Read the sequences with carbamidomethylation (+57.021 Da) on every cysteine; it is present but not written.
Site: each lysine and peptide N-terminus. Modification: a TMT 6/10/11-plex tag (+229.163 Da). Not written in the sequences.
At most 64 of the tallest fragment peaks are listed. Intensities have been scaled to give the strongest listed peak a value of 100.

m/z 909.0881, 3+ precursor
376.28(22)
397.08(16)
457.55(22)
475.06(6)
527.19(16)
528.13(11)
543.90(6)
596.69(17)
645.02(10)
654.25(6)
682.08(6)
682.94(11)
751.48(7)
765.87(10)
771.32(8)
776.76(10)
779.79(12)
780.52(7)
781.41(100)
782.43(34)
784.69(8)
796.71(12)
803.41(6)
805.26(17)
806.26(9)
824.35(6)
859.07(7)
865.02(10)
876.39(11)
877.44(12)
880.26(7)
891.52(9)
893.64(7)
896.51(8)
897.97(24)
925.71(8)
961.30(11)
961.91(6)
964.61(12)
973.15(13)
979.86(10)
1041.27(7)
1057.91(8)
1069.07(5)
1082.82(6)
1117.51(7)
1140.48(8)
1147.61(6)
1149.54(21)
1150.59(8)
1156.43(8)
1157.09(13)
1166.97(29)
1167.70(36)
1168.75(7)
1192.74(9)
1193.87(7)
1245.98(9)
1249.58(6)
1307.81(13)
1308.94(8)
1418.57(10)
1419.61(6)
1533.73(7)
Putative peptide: GVAPQVPQWDPTACIACTFCSM (very strong)
Mods: only the fixed ones
Calculated mass: 2724.2371 Da
Precursor mass error: +2.0 ppm
Bonds covered: 9 of 21
Protein match: Pyruvate:ferredoxin oxidoreductase (PAPYR_12211, A0ABQ8U3W5)
Organism: Paratrimastix pyriformis
Precursor neutral mass: 2724.242 Da
Cleavage: one end was not made by the enzyme
Order taken from the database: G1-A3, P4-V6, P7-W9, P11-A13, C14-I15, T18-F19, C20-M22
Marked peaks: 397.08 [y3], 457.55 [b3], 781.41 [b6], 782.43 [b6 13C], 805.26 [y6], 806.26 [y6 13C], 876.39 [y7], 925.71 [b15++], 961.30 [b16++], 1041.27 [b17++], 1082.82 [b18-H2O++], 1149.54 [y9], 1150.59 [y9 13C], 1156.43 [b19-H2O++], 1192.74 [b9], 1193.87 [b9 13C], 1307.81 [b10], 1308.94 [b10 13C], 1418.57 [y12], 1419.61 [y12 13C], 1533.73 [y13]

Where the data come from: Sample origin: Paratrimastix pyriformis. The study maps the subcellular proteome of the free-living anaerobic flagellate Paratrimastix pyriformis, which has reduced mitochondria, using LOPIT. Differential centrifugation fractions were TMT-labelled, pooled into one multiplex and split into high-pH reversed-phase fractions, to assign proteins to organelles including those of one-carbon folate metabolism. Sample details: material: cells; tmt channels: differential centrifugation subcellular fractions (LOPIT). Proteins were digested with trypsin. Tandem mass spectra were obtained on Orbitrap Fusion by means of CID fragmentation. Fragment masses are of low resolution, good to about 0.5 m/z.